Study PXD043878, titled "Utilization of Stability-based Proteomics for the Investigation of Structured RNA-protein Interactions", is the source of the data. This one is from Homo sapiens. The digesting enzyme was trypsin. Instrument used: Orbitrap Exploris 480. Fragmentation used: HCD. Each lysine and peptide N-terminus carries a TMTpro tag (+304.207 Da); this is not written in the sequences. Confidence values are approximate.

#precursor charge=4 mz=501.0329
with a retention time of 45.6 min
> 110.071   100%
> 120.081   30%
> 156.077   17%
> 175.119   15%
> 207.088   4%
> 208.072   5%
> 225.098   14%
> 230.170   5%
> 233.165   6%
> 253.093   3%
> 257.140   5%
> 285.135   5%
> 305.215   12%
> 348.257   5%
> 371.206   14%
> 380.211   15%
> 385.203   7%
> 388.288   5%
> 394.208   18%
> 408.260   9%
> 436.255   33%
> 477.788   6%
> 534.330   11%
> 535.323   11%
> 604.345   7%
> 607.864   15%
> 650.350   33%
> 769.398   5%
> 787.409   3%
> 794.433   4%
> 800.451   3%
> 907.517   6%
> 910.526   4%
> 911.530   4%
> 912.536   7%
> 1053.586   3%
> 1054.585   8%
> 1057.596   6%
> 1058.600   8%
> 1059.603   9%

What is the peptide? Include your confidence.
  MVN[Deamidated]HFIAEFKR 99%

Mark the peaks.
| m/z | ion |
|---|---|
| 110.071 | imm(H) |
| 120.081 | imm(F) |
| 175.119 | y1 |
| 225.098 | int. N[Deamidated]H-CO |
| 253.093 | int. N[Deamidated]H |
| 257.140 | int. HF-CO |
| 285.135 | int. HF |
| 305.215 | tag ion |
| 385.203 | b4-H2O++ |
| 394.208 | b4++ |
| 408.260 | a1 |
| 436.255 | b1 |
| 477.788 | y5++ |
| 534.330 | y6++ |
| 535.323 | b2 |
| 607.864 | y7++ |
| 650.350 | b3 |
| 769.398 | b4-H2O |
| 787.409 | b4 |

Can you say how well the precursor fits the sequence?
Error in ppm: -6.9 (calculated m/z 501.0363).

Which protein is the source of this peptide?
Heat shock cognate 71 kDa protein (HSPA8, P11142), residues 237 to 247.

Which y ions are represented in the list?
y1, y5, y6 and y7.

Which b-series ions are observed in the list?
b1, b2, b3 and b4.